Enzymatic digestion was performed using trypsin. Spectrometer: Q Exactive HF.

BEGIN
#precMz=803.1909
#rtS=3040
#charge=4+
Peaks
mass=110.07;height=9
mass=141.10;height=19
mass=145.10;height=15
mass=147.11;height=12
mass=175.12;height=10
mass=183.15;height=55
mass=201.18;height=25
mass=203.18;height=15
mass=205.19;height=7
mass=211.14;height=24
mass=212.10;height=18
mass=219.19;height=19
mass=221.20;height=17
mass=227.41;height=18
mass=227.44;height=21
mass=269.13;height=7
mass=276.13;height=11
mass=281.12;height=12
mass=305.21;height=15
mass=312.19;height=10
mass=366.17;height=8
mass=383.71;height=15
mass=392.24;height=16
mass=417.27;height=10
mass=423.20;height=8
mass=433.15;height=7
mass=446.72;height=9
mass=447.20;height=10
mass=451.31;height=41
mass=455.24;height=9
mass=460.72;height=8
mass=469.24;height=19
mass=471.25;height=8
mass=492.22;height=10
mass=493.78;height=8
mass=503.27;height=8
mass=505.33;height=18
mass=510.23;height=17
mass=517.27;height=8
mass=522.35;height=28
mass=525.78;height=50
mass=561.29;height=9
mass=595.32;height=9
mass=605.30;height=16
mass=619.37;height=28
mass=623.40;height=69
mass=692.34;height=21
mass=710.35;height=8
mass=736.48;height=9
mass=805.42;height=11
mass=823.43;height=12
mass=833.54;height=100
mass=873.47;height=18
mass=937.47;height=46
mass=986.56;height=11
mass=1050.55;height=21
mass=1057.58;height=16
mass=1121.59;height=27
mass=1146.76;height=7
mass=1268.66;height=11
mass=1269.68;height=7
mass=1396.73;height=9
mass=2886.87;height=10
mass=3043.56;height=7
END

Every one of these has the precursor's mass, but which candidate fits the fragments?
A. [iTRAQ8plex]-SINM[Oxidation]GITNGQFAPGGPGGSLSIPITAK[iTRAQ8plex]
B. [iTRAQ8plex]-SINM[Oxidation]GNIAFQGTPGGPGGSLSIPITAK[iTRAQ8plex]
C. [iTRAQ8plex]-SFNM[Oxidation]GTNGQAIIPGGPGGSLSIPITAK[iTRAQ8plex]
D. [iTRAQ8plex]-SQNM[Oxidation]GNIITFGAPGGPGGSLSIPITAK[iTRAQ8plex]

B, i.e. [iTRAQ8plex]-SINM[Oxidation]GNIAFQGTPGGPGGSLSIPITAK[iTRAQ8plex].

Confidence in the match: high
Fragment ions:
m/z 451.31: y1+
m/z 522.35: y2+
m/z 623.40: y3+
m/z 736.48: y4+
m/z 833.54: y5+
m/z 417.27: y5++
m/z 1146.76: y8+
m/z 392.24: b1+
m/z 505.33: b2+
m/z 619.37: b3+
m/z 823.43: b5+
m/z 937.47: b6+
m/z 1050.55: b7+
m/z 1121.59: b8+
m/z 1268.66: b9+
m/z 1396.73: b10+
m/z 805.42: b5-H2O+
m/z 873.47: b6-CH4SO+
m/z 986.56: b7-CH4SO+
m/z 183.15: internal IP-CO
m/z 211.14: internal IP
m/z 212.10: internal PGG
m/z 269.13: internal GGPG
m/z 276.13: internal FQ
m/z 312.19: internal PIT
m/z 423.20: internal PGGPGG
m/z 305.21: cleaved tag